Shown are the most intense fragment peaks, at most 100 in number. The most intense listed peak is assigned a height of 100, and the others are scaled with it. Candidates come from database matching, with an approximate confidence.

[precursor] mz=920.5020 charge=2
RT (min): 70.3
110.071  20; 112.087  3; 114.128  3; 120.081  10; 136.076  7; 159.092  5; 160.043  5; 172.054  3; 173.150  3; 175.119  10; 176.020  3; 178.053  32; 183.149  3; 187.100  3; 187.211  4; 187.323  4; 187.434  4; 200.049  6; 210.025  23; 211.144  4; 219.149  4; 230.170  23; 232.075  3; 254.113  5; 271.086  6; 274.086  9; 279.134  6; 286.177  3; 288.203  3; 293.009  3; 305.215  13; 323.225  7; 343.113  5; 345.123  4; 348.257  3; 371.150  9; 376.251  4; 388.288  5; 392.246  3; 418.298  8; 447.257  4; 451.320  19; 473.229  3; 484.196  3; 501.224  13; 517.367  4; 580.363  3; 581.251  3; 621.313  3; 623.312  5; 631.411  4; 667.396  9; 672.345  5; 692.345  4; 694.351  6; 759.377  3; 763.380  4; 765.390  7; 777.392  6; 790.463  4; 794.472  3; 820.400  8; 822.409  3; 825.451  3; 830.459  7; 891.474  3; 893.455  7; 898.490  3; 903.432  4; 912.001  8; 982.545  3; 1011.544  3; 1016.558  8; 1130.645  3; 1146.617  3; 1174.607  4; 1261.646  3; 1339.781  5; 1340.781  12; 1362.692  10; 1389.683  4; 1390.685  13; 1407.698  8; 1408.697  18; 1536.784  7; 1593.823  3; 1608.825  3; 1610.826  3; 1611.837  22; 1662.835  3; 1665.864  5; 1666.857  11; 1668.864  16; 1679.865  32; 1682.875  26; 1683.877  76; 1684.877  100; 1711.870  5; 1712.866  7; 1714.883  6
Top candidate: (ac)-AC(cam)ARPLISVYSEK(tmtpro) (0.90)
Modified residues: acetylation on the N-terminus, carbamidomethylation on C2 and a TMTpro tag on K13
Molecular formula: C75[13C]7H135N19[15N]2O24S
Precursor error: +0.5 ppm
Intensity explained: 13%
Bonds covered: 8 of 12
From protein: Large ribosomal subunit protein uL4 (Rpl4, Q9D8E6)
Position in protein: 2-14
Species: Mus musculus
Precursor neutral mass: 1838.989 Da
Labelled peaks: 112.087 R-NH3 immonium, 136.076 Y immonium, 274.086 b2, 305.215 cleaved tag, 345.123 b3, 451.320 y1, 473.229 a4, 484.196 b4-NH3, 501.224 b4, 580.363 y2, 581.251 b5-NH3, 667.396 y3, 830.459 y4, 1016.558 y6, 1339.781 y9, 1389.683 b12

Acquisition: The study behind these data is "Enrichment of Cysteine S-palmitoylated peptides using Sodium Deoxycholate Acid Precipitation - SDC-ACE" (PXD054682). Species listed for the study: Acyrthosiphon pisum and Mus musculus. Enzyme: trypsin. Fragmented by HCD.